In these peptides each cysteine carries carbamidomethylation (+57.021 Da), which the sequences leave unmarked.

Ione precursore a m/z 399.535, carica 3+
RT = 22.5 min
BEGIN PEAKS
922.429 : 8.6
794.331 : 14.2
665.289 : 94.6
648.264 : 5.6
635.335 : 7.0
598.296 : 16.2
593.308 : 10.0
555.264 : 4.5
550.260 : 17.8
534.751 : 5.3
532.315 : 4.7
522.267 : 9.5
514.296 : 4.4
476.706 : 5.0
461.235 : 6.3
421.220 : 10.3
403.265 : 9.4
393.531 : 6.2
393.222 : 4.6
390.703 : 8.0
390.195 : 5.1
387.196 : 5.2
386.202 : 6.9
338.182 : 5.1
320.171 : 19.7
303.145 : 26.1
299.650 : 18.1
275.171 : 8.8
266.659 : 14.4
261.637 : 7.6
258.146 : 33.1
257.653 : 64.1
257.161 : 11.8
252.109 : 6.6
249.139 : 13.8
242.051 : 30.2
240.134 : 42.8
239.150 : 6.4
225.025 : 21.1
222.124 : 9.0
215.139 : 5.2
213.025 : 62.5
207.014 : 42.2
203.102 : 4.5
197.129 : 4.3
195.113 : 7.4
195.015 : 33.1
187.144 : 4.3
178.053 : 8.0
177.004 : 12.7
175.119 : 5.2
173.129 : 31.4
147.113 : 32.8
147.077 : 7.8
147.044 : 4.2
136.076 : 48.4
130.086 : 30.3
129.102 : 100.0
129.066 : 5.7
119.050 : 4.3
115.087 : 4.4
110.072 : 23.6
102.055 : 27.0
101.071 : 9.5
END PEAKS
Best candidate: YRTEDEKQK (very strong, 99%)
Elemental formula: C50H81N15O19
Monoisotopic mass: 1195.5833 Da
Share of listed intensity explained: 55%
Cleavages seen: 7 of 8
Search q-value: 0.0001
Order not shown by the fragments: Y1-R2
Interpreted peaks:
  147.113 y1
  275.171 y2
  403.265 y3
  266.659 y4²⁺
  320.171 b2
  421.220 b3
  550.260 b4
  665.289 b5
  794.331 b6
  922.429 b7
  129.102 y1-H2O
  130.086 y1-NH3
  257.161 y2-H2O
  258.146 y2-NH3
  514.296 y4-H2O
  257.653 y4-H2O²⁺
  303.145 b2-NH3
  648.264 b5-NH3
  393.222 a3
  522.267 a4
  393.531 p-H2O³⁺
  386.202 int. EKQ
  387.196 int. RTE
  101.071 immonium Q
  102.055 immonium E
  136.076 immonium Y

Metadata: Digested with trypsin. How were the spectra acquired? On Q Exactive, using HCD.